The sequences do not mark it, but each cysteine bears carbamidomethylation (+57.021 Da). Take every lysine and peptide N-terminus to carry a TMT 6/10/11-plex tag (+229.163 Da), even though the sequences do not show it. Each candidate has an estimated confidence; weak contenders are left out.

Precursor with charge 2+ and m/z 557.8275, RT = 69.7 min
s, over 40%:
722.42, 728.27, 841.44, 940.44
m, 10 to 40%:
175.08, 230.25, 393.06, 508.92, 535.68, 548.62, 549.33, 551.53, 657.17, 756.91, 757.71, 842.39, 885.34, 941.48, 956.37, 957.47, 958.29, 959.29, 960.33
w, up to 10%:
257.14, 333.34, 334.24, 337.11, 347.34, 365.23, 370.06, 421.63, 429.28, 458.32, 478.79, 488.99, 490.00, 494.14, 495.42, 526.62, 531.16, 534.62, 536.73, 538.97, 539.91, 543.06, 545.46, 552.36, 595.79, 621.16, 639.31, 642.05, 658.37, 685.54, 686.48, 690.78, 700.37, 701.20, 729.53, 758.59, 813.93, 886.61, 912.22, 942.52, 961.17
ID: YTYALVR
Posterior probability: 0.99
Theoretical neutral mass: 1113.6385 Da; Precursor mass error: +1.7 ppm; Explained intensity: 48%; Bonds covered: 6 of 6; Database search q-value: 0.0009; Protein: UBX domain-containing protein 6 (Ubxn6, Q99PL6); Neutral mass: 1113.640 Da; Stretches of unproven order: none
Annotation: {"175.08": "y1", "257.14": "y2-17", "365.23": "a1", "370.06": "y3-17", "393.06": "b1", "458.32": "y4", "494.14": "b2", "548.62": "prec-18^2", "621.16": "y5", "639.31": "b3-18", "657.17": "b3", "722.42": "y6", "728.27": "b4", "841.44": "b5", "842.39": "b5 13C", "940.44": "b6", "941.48": "b6 13C"}

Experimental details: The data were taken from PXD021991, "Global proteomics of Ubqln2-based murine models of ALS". The study's record names Homo sapiens and Mus musculus. Sample conditions: material: hippocampus; tmt channels: Ubqln2 knockout and wild type littermates mixed; method: TMT10-plex SPS-MS3, Orbitrap Fusion; fraction: 11. For digestion, trypsin was used. MS2 fragmentation method: CID. Fragments were measured at unit resolution, so match them within 0.5 m/z.